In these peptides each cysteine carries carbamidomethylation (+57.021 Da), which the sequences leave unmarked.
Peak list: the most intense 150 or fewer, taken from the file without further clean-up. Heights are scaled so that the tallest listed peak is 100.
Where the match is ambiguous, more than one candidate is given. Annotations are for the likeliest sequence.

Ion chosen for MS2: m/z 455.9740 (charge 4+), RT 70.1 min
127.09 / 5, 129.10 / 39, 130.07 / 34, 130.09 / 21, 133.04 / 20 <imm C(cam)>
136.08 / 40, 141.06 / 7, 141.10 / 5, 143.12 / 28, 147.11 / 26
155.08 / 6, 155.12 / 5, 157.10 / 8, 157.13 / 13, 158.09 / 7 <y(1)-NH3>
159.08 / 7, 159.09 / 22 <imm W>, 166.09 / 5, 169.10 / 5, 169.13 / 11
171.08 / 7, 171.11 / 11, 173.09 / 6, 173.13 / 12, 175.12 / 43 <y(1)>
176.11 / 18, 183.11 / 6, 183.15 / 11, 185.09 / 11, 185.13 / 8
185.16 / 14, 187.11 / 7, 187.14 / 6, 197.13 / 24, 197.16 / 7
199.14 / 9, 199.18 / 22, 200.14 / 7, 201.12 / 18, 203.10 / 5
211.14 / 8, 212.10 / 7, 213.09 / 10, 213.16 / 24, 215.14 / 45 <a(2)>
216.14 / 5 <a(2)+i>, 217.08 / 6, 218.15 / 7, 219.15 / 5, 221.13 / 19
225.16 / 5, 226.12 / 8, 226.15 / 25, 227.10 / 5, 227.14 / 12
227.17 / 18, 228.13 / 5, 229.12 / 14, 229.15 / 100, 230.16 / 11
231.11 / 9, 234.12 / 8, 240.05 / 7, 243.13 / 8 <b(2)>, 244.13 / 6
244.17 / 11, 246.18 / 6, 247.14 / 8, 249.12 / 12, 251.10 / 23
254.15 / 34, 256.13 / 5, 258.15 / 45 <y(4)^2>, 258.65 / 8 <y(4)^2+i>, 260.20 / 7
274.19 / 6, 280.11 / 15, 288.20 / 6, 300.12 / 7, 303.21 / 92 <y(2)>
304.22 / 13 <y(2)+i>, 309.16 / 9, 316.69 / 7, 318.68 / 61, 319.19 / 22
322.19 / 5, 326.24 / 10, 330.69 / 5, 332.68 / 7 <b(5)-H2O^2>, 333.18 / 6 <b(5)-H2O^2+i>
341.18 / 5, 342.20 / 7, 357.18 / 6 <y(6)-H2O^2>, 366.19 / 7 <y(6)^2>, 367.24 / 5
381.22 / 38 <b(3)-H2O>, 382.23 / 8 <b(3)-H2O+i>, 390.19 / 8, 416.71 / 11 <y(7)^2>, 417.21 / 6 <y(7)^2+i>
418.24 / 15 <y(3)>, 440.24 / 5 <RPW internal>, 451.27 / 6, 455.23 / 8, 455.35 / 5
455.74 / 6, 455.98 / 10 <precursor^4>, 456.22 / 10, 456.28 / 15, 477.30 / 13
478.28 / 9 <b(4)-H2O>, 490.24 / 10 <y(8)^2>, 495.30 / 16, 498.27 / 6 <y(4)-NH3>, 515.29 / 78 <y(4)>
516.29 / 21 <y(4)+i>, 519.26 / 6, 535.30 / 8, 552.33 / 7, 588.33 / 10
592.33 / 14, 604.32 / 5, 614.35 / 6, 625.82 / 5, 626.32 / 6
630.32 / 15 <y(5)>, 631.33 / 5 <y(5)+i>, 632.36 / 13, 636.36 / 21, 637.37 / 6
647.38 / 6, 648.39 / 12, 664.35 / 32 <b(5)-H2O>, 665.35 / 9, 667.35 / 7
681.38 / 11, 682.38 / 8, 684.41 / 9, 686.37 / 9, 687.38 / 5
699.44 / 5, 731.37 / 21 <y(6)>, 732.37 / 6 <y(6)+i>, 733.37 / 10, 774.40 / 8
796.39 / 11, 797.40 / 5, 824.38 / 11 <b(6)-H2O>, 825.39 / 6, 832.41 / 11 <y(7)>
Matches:
* ELRPWCFTTDPN[Deamidated]KR | very high, 99%
PTMs: deamidation on N12 | Precursor mass error: -0.4 ppm | Matched intensity: 32% | Bond coverage: 9 of 13 | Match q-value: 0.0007 | From protein: Plasminogen (PLG, P00747) | Organism: Homo sapiens | Precursor neutral mass: 1819.867 Da | Order taken from the database: E1-L2, R3-C6

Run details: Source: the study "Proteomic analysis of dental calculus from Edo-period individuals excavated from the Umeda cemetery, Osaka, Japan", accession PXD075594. The biological source of the sample is Homo sapiens. Sample conditions: material: dental calculus (archaeological). The proteins underwent trypsin digestion. The fragmentation method was HCD, and the measurements were made on Q Exactive Plus.